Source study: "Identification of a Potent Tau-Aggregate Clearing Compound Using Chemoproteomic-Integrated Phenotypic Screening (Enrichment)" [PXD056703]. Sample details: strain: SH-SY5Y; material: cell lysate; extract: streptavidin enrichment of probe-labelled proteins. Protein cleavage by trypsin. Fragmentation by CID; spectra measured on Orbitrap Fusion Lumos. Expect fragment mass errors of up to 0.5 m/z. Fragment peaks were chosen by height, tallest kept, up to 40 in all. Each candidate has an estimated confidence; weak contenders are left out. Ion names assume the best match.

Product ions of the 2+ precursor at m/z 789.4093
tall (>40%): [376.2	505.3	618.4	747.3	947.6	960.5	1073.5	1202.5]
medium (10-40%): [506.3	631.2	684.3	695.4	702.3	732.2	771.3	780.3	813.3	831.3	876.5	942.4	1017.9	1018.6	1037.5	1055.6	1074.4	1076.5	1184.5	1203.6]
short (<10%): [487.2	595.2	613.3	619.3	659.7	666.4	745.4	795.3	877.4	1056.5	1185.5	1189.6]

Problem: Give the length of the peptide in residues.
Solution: Number of residues: 12.

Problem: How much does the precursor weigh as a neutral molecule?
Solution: It is 1576.804 Da, since (m/z − 1.00728) × 2 gives that value.

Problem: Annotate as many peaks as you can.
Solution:
376.2 → y1 +K[TMT6plex]
505.3 → y2 +E
618.4 → y3 +L
747.3 → y4 +E
876.5 → y5 +E
947.6 → y6 +A
1076.5 → y7 +E
1189.6 → y8 +L
595.2 → y8^2
659.7 → y9^2 +E
695.4 → y10^2 +A
631.2 → b6
702.3 → b7 +A
831.3 → b8 +E
960.5 → b9 +E
1073.5 → b10 +L
1202.5 → b11 +E
487.2 → y2-H2O
613.3 → b6-H2O
684.3 → b7-H2O
813.3 → b8-H2O
942.4 → b9-H2O
1055.6 → b10-H2O
1184.5 → b11-H2O
780.3 → p-H2O^2
506.3 → y2 isotope
619.3 → y3 isotope
877.4 → y5 isotope
1056.5 → b10-H2O isotope
1074.4 → b10 isotope
1185.5 → b11-H2O isotope
1203.6 → b11 isotope

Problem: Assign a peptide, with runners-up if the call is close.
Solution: {"STAELEAEELEK[TMT6plex]": "very strong, 99%"}

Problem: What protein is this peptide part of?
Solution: Targeting protein for Xklp2 (TPX2, Q9ULW0), residues 385 to 396.

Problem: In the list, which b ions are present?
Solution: b6, b7, b8, b9, b10 and b11.

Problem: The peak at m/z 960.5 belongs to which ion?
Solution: Peak at m/z 960.5, assigned b9: the first 9 residues (STAELEAEE), charge 1+.

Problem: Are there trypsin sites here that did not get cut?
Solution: The peptide contains none.